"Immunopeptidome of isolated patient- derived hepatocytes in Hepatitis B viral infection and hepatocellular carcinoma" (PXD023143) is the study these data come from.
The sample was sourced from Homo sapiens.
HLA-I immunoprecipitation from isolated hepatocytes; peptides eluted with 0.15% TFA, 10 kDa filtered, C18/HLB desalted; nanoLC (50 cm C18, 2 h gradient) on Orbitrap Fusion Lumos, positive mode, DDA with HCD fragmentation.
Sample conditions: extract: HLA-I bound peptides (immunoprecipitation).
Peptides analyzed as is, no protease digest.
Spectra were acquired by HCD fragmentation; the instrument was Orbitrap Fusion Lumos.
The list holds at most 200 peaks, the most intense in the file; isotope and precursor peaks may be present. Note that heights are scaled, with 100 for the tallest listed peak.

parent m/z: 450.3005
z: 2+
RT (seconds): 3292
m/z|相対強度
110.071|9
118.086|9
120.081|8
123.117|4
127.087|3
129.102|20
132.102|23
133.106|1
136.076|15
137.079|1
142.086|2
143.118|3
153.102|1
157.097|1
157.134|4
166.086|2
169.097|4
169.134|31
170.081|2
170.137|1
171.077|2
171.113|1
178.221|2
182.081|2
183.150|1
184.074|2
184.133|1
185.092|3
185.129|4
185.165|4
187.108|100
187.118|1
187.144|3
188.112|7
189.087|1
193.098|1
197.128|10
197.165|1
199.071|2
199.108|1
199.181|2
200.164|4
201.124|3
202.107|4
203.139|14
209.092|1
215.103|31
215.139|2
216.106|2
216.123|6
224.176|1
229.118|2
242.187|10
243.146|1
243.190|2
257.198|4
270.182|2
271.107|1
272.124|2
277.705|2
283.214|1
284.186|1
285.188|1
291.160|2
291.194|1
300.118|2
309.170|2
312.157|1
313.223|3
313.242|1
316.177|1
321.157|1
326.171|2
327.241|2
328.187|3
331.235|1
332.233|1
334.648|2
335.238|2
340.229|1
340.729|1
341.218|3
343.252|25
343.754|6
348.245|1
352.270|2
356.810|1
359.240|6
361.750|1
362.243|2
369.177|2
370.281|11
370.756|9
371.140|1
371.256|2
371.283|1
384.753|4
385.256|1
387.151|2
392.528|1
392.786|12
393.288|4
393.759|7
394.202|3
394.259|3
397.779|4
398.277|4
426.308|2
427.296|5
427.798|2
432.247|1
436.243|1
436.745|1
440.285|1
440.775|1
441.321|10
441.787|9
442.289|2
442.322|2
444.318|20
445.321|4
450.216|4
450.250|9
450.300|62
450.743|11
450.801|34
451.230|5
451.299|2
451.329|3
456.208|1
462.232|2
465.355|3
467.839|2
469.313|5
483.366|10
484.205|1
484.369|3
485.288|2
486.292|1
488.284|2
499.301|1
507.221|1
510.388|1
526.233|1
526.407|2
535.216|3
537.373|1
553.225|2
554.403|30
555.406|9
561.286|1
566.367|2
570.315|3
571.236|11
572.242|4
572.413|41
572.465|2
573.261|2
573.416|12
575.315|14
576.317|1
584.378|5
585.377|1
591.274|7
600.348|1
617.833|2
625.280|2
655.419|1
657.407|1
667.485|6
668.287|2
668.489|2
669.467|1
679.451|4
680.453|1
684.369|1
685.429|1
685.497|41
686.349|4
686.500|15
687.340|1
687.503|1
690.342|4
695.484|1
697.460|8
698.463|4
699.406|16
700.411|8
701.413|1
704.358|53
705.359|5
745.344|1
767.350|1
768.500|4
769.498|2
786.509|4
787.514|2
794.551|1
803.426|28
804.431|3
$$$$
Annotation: y1 (132.10) | y1 13C (133.11) | y2-H2O (185.13) | a2 (187.11) | a2 13C (188.11) | y2 (203.14) | b2 (215.10) | b2 13C (216.11) | int(IK) (242.19) | int(IK) 13C (243.19) | int(KK) (257.20) | int(KLA) (313.22) | b3 (328.19) | b6-H2O²⁺ (340.23) | y6²⁺ (343.25) | y6²⁺ 13C (343.75) | int(IKK) (370.28) | b7²⁺ (384.75) | b7²⁺ 13C (385.26) | y7²⁺ (392.79) | y7²⁺ 13C (393.29) | y4-H2O (426.31) | y4-NH3 (427.30) | int(KKLA) (441.32) | p-NH3²⁺ (441.79) | p-NH3²⁺ 13C (442.29) | int(KKLA) 13C (442.32) | y4 (444.32) | y4 13C (445.32) | p²⁺ (450.30) | p²⁺ 13C (450.80) | p²⁺ 13C2 (451.30) | int(IKKL) (483.37) | int(IKKL) 13C (484.37) | b5-H2O (566.37) | y5 (572.41) | y5 13C (573.42) | b5 (584.38) | b5 13C (585.38) | a6 (669.47) | b6-H2O (679.45) | b6-H2O 13C (680.45) | y6 (685.50) | y6 13C (686.50) | y6 13C2 (687.50) | b6 (697.46) | b6 13C (698.46) | b7 (768.50) | b7 13C (769.50)
Top hit: DVIKKLAL
Certainty: 99%
Other contenders: none in contention
PTMs: none
Molecular formula: C42H78N10O11
Mass error: +1.4 ppm
Share of listed intensity explained: 50%
Cleavages seen: 7 of 7
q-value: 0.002
Taxon: Homo sapiens
Measured neutral mass: 898.586 Da
Stretches of unproven order: none